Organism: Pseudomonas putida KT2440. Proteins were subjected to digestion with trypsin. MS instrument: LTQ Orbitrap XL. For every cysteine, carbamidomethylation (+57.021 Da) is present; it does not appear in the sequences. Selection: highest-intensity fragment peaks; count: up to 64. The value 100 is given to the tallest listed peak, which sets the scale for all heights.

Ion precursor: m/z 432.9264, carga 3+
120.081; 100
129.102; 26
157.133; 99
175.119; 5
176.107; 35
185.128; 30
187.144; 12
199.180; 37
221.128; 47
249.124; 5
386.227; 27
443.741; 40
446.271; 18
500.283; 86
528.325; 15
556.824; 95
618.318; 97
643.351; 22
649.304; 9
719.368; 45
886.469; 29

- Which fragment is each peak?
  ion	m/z
a2	157.133
y1	175.119
b2	185.128
y6(2+)	386.227
y7(2+)	443.741
y8(2+)	500.283
y4	528.325
y9(2+)	556.824
y5	643.351
y7	886.469

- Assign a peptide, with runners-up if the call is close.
  ALIIDKDKQPR
Reliability: highly likely
Other contenders: ALLIDKDKQPR - less likely
These differ only by I and L, which have the same mass.